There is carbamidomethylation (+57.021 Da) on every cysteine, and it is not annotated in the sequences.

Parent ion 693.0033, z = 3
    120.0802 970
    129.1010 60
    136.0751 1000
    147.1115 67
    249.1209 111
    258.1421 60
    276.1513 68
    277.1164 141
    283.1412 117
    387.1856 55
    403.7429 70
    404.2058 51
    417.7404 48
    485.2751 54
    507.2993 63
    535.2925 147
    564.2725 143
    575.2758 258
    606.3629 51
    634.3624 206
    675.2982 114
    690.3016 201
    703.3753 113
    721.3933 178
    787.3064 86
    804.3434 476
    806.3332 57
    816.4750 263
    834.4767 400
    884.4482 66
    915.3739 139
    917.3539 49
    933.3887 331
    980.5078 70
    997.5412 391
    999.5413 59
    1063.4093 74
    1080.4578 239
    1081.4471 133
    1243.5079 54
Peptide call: LGNHLVSLYFENDGNQEK
Estimated confidence: near certain
Other candidates: nothing close
PTMs: none | Formula: C91H137N25O31 | Monoisotopic mass: 2075.9912 Da | Error: -1.5 ppm | Bond coverage: 11 of 17 | Protein: DNA replication licensing factor mcm-4 (mcm-4, Q95XQ8) | Measured neutral mass: 2075.988 Da
Labelled peaks:
    120.0802 970 <imm. F>
    129.1010 60 <y1-H2O>
    136.0751 1000 <imm. Y>
    147.1115 67 <y1>
    249.1209 111 <internal FE-CO>
    258.1421 60 <y2-H2O>
    276.1513 68 <y2>
    277.1164 141 <internal FE>
    283.1412 117 <?>
    387.1856 55 <y3-NH3>
    403.7429 70 <?>
    404.2058 51 <b4-H2O>
    417.7404 48 <b8++>
    485.2751 54 <?>
    507.2993 63 <a5>
    535.2925 147 <b5>
    564.2725 143 <?>
    575.2758 258 <y5>
    606.3629 51 <?>
    634.3624 206 <b6>
    675.2982 114 <?>
    690.3016 201 <y6>
    703.3753 113 <b7-H2O>
    721.3933 178 <b7>
    787.3064 86 <y7-NH3>
    804.3434 476 <y7>
    806.3332 57 <?>
    816.4750 263 <b8-H2O>
    834.4767 400 <b8>
    884.4482 66 <?>
    915.3739 139 <y8-H2O>
    917.3539 49 <?>
    933.3887 331 <y8>
    980.5078 70 <b9-NH3>
    997.5412 391 <b9>
    999.5413 59 <?>
    1063.4093 74 <y9-NH3>
    1080.4578 239 <y9>
    1081.4471 133 <?>
    1243.5079 54 <y10>

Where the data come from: Biological source: Caenorhabditis elegans. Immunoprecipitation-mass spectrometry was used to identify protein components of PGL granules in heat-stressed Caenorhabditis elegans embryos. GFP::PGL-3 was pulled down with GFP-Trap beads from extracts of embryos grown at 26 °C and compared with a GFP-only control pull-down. Conditions of this sample: material: embryos; treatment: heat stress (26 °C); extract: GFP-Trap immunoprecipitation. Enzymatic digestion was performed using trypsin. The instrument in this experiment was Orbitrap Exploris 480; ions were fragmented by HCD.